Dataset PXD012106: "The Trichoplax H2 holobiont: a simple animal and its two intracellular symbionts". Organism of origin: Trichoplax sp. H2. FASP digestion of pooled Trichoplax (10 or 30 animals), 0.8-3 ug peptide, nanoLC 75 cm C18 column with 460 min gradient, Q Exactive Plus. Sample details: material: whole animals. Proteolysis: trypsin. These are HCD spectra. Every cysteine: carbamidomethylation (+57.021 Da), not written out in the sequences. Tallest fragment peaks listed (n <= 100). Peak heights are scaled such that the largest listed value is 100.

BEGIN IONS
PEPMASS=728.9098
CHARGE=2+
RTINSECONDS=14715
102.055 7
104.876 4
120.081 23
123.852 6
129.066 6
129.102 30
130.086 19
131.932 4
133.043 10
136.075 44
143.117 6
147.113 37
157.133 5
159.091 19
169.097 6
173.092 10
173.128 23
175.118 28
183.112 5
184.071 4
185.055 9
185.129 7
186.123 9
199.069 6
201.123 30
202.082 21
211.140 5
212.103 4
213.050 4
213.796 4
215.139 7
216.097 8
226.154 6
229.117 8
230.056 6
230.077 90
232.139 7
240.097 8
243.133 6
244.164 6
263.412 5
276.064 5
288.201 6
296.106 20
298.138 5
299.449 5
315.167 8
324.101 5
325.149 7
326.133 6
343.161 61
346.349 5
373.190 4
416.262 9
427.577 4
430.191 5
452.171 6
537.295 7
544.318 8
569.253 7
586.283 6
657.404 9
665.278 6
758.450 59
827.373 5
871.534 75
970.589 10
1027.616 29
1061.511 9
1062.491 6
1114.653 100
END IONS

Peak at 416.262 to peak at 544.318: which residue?
gap=128.056; residue=glutamine (Q); residue mass=128.059

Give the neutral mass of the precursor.
Applying (m/z − 1.00728) × 2 yields 1455.805 Da.

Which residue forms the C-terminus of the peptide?
That is arginine (R).

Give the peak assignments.
int. GA (129.066) | int. AL-CO (157.133) | int. IS-CO (173.128) | y1 (175.118) | int. IS-H2O (183.112) | int. AL (185.129) | int. IS (201.123) | a2 (202.082) | b2-NH3 (213.050) | int. IT (215.139) | int. DI (229.117) | b2 (230.077) | y2 (288.201) | a3 (315.167) | b3-H2O (325.149) | b3-NH3 (326.133) | b3 (343.161) | y4 (416.262) | b4 (430.191) | y5 (544.318) | b6-NH3 (569.253) | b6 (586.283) | y6 (657.404) | y7 (758.450) | y8 (871.534) | y9 (970.589) | y10 (1027.616) | y11 (1114.653)

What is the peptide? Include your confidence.
NDISGVITLQGALR
Chance of being right: 99%

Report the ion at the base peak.
Peak at m/z 1114.653, assigned y11: the last 11 residues (SGVITLQGALR), charge 1+.

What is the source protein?
Superoxide dismutase (TRIADDRAFT_21084, B3RPN1, Trichoplax adhaerens), residues 78 to 91.